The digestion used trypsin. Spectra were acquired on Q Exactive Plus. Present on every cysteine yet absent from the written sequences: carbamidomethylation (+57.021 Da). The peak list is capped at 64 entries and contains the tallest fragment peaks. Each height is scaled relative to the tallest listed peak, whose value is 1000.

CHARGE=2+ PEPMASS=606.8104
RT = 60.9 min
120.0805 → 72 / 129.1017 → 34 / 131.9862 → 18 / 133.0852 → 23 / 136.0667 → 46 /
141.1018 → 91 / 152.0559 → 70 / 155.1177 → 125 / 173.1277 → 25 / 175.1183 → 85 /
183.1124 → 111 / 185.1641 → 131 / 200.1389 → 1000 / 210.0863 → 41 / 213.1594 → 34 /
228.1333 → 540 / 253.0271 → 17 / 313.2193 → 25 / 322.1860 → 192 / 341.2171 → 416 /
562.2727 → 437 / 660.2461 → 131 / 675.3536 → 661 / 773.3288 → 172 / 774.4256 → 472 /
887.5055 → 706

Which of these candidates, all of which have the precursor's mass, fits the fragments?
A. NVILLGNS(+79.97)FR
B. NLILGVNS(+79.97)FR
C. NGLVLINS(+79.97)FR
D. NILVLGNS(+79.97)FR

Select D (NILVLGNS(+79.97)FR). Per candidate, the matched b and y ions number 4 for A, 4 for B, 2 for C and 6 for D.

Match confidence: confident, 99%
Peaks accounted for:
- 120.08: Imm-F
- 175.12: y1
- 185.16: int(LV-CO)
- 200.14: a2
- 213.16: int(LV)
- 228.13: b2
- 313.22: a3
- 322.19: y2
- 341.22: b3
- 562.27: y5-H3PO4
- 660.25: y5
- 675.35: y6-H3PO4
- 773.33: y6
- 774.43: y7-H3PO4
- 887.51: y8-H3PO4